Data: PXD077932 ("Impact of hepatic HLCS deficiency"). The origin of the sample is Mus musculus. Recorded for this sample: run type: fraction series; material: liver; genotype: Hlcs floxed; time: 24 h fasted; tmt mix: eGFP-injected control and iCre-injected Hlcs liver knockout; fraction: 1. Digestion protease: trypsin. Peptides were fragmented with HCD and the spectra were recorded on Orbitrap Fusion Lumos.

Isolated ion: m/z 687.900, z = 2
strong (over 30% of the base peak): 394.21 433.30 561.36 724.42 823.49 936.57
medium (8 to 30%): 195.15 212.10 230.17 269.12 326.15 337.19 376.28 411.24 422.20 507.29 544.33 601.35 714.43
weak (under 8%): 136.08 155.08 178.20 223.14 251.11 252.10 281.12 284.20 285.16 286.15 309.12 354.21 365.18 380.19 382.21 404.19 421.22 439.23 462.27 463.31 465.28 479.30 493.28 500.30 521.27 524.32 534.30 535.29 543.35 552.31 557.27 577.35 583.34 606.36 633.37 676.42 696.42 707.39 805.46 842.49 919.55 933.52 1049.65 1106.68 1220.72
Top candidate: GPNGLLVYQGK[TMT6plex] [99%]
PTMs: a TMT 6/10/11-plex tag on K11
Calculated monoisotopic mass: 1373.7870 Da
Intensity explained: 72%
From protein: NADH-cytochrome b5 reductase 3 (Cyb5r3, Q9DCN2)
Location: 144-154
Species: Mus musculus
Measured neutral mass: 1373.785 Da
Order taken from the database: G1-P2
Labelled peaks:
376.28  y1 +K[TMT6plex]
433.30  y2 +G
561.36  y3 +Q
724.42  y4 +Y
823.49  y5 +V
936.57  y6 +L
1049.65  y7 +L
1106.68  y8 +G
1220.72  y9 +N
155.08  b2 +GP
269.12  b3 +N
326.15  b4 +G
439.23  b5 +L
552.31  b6 +L
543.35  y3-H2O
544.33  y3-NH3
707.39  y4-NH3
919.55  y6-NH3
251.11  b3-H2O
252.10  b3-NH3
309.12  b4-NH3
421.22  b5-H2O
422.20  b5-NH3
534.30  b6-H2O
535.29  b6-NH3
633.37  b7-H2O
411.24  a5
524.32  a6
212.10  internal-PN
284.20  internal-GLL
285.16  internal-NGL
382.21  internal-PNGL
136.08  Imm-Y
230.17  cleaved tag